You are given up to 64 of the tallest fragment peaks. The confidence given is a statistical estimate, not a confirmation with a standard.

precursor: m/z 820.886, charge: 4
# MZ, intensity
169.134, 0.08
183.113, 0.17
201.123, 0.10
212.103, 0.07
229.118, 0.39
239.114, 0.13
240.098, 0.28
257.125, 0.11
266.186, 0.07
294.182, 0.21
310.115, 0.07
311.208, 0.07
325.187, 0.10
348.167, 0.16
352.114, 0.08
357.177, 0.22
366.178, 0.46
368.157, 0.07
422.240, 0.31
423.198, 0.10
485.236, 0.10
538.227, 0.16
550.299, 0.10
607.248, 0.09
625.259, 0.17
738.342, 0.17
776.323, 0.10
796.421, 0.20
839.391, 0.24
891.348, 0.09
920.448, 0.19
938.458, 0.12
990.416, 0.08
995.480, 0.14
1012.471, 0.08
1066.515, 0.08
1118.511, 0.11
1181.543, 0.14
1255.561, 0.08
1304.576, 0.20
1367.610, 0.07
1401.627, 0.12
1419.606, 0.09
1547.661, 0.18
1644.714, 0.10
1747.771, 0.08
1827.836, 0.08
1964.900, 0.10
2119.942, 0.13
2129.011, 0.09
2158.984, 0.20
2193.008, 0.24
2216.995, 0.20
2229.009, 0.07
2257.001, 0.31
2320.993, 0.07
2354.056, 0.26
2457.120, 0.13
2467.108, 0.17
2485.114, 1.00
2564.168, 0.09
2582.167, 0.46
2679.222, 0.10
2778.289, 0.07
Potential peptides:
- DLHGDSITVGADGEKVDRPDDYEPPVQQEV (99%)
PTMs: none | Molecular formula: C139H214N38O54 | Bond coverage: 17 of 29 | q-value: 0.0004 | Protein match: Small ribosomal subunit protein eS1 (rps-3A, P48154) | Protein's organism: Caenorhabditis elegans | Precursor neutral mass: 3279.515 Da | Specificity: one end was not made by the enzyme | Residues whose order the peaks leave open: D1-L2, G13-E14, K15-D21, Y22-E23, Q27-V30
Assignments: {"a2": 201.123, "b4²⁺": 212.103, "b2": 229.118, "internal-QQ": 257.125, "internal-PPV": 294.182, "internal-HGD": 310.115, "internal-PVQ": 325.187, "b3-H2O": 348.167, "y3-H2O": 357.177, "b3": 366.178, "internal-PPVQ": 422.240, "b4": 423.198, "y4-H2O": 485.236, "b5": 538.227, "internal-PPVQQ": 550.299, "b6-H2O": 607.248, "b6": 625.259, "b7": 738.342, "y7": 796.421, "b8": 839.391, "b9-H2O": 920.448, "b9": 938.458, "b10": 995.480, "b11": 1066.515, "b12": 1181.543, "b14": 1367.610, "b21": 2193.008, "a23": 2457.120, "b23-H2O": 2467.108, "b23": 2485.114, "b24-H2O": 2564.168, "b24": 2582.167, "b25": 2679.222, "b26": 2778.289}

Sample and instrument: The sample originates from Caenorhabditis elegans. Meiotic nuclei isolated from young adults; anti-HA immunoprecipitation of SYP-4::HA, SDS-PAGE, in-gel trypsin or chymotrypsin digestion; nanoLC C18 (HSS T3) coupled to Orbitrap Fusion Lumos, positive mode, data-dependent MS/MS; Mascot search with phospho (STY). The sample: strain: syp-4::ha(ie29); gfp::cosa-1(meIs8); genotype: HA-tagged SYP-4, GFP-tagged COSA-1; material: meiotic nuclei from germline; time: young adult (48 hours after L1); medium: peptone-enriched nematode growth medium with E. coli OP50; treatment: bait: anti-HA antibody (SYP-4::HA); extract: anti-HA immunoprecipitation, in-gel digestion. Digested with chymotrypsin.